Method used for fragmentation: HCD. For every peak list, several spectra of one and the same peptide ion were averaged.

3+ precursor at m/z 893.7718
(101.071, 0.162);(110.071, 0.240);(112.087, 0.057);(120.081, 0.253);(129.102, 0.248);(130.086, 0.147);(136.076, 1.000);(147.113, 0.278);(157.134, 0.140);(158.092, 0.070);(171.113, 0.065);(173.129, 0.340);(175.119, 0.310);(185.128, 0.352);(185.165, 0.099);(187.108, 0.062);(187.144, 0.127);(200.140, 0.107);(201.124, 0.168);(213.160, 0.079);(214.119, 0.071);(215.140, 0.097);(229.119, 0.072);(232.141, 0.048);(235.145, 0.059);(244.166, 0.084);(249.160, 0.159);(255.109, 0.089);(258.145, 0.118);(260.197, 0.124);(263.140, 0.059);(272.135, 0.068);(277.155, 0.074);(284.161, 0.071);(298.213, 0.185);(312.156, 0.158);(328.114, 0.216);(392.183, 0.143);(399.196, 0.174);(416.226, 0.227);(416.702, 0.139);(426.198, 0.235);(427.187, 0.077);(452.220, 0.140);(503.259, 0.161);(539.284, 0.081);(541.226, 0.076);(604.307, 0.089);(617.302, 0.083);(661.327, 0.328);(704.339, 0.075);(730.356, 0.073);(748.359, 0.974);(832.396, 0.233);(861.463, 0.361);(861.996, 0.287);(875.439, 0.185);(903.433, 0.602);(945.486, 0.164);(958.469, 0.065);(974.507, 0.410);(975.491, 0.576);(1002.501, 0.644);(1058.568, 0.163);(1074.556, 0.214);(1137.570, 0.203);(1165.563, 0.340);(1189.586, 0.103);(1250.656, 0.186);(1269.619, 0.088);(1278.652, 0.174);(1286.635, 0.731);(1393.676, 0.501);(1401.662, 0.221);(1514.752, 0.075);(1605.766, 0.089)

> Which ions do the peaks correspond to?
* 175.12 = y1 +R
* 232.14 = y2 +G
* 416.23 = y4 +PS
* 503.26 = y5 +S
* 604.31 = y6 +T
* 661.33 = y7 +G
* 748.36 = y8 +S
* 975.49 = y10 +NI
* 1074.56 = y11 +V
* 1189.59 = y12 +D
* 1286.64 = y13 +P
* 1401.66 = y14 +D
* 1514.75 = y15 +I
* 272.14 = b2 +DR
* 617.30 = b5 +PTF
* 704.34 = b6 +S
* 832.40 = b8 +AG
* 416.70 = b8++
* 903.43 = b9 +A
* 452.22 = b9++
* 1002.50 = b10 +V
* 1165.56 = b11 +Y
* 1278.65 = b12 +I
* 1393.68 = b13 +D
* 1605.77 = b15 +PD
* 158.09 = y1-NH3
* 399.20 = y4-NH3
* 730.36 = y8-H2O
* 958.47 = y10-NH3
* 1269.62 = y13-NH3
* 255.11 = b2-NH3
* 875.44 = a9
* 974.51 = a10
* 1137.57 = a11
* 1250.66 = a12
* 171.11 = internal-AV
* 173.13 = internal-IS-CO
* 201.12 = internal-IS
* 214.12 = internal-VN
* 229.12 = internal-ID
* 235.15 = internal-VY-CO
* 249.16 = internal-YI-CO
* 258.15 = internal-ISG
* 263.14 = internal-VY
* 277.16 = internal-YI
* 312.16 = internal-PDV
* 328.11 = internal-DPD
* 392.18 = internal-YID
* 426.20 = internal-PDVN
* 427.19 = internal-DPDV
* 539.28 = internal-PDVNI
* 112.09 = immonium R-NH3
* 120.08 = immonium F
* 136.08 = immonium Y

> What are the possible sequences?
DRPTFSAGAVYIDPDVNISGTSPSGR (0.99)

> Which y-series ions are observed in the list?
y1, y2, y4, y5, y6, y7, y8, y10, y11, y12, y13, y14 and y15.

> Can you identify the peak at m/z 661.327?
Assignment for m/z 661.327: y7, i.e. the last 7 residues (GTSPSGR), charge 1+.

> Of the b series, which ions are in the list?
b2, b5, b6, b8, b9, b10, b11, b12, b13 and b15.

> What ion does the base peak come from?
The m/z 136.076 peak is immonium Y, meaning the immonium ion of tyrosine.